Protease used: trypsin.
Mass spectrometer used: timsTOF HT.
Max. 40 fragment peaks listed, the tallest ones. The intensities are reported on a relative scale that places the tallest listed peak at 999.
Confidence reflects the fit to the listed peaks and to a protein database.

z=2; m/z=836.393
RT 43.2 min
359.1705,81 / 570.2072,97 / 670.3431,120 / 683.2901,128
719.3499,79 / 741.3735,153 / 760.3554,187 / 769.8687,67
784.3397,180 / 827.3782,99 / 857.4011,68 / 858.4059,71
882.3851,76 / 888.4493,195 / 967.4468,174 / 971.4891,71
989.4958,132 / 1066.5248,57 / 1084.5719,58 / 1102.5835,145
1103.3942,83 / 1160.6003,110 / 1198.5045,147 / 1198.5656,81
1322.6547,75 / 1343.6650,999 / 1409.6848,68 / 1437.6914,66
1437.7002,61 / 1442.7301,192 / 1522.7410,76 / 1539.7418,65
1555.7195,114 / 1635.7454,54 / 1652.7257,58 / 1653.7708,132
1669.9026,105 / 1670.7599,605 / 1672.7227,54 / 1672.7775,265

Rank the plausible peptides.
TDEKPVAFTLGYDTD, probability 0.99

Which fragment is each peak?
888.4493 b8
784.3397 y7
741.3735 b7
1102.5835 b10
989.4958 b9
683.2901 y6
670.3431 b6
570.2072 y5
1198.5656 y11
719.3499 b13++
1322.6547 b12
971.4891 b9-H2O
769.8687 b14++
1437.6914 b13
1084.5719 b10-H2O